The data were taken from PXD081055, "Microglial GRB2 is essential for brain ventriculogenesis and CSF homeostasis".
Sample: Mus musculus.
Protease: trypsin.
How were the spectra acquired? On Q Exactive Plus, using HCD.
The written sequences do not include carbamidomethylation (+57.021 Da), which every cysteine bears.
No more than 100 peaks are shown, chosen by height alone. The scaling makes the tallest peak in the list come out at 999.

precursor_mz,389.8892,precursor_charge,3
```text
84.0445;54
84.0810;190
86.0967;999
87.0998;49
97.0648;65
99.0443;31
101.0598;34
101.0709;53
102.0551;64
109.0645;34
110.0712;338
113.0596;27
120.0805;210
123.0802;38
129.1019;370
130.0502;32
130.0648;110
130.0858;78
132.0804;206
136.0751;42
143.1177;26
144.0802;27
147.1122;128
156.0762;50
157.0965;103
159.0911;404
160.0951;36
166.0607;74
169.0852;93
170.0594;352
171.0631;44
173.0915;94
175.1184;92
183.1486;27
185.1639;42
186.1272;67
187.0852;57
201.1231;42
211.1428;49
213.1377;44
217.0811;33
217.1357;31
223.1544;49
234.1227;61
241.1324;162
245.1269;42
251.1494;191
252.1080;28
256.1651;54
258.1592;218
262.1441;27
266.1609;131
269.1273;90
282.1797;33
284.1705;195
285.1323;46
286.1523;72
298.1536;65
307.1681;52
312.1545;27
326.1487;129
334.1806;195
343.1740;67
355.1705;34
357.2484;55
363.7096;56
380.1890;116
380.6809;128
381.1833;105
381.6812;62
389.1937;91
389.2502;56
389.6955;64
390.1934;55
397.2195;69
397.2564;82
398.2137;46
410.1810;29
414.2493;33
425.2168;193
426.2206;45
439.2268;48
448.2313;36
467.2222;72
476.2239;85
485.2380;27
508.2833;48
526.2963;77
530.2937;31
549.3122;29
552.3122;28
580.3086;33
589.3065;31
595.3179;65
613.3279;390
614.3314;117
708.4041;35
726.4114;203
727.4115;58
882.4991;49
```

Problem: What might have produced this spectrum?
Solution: WVGVLSELHK
Confidence in the match: 0.99
Not ruled out: nothing close

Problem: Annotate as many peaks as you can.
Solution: 147.1122 = y1, 284.1705 = y2, 397.2564 = y3, 526.2963 = y4, 613.3279 = y5, 307.1681 = y5++, 726.4114 = y6, 363.7096 = y6++, 882.4991 = y8, 286.1523 = b2, 343.1740 = b3, 129.1019 = y1-H2O, 130.0858 = y1-NH3, 266.1609 = y2-H2O, 508.2833 = y4-H2O, 595.3179 = y5-H2O, 708.4041 = y6-H2O, 258.1592 = a2, 256.1651 = int(VGV), 380.1890 = int(ELH), 467.2222 = int(SELH), 84.0445 = immonium E-H2O, 84.0810 = immonium K-NH3, 86.0967 = immonium L/I, 102.0551 = immonium E, 110.0712 = immonium H, 159.0911 = immonium W, 87.0998 = immonium L/I isotope, 160.0951 = immonium W isotope, 614.3314 = y5 isotope, 727.4115 = y6 isotope

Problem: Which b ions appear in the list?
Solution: b2 and b3.

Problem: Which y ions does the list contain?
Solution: y1, y2, y3, y4, y5, y6 and y8.

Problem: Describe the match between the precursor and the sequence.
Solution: Calculation gives m/z 389.8889, hence an error of +0.8 ppm.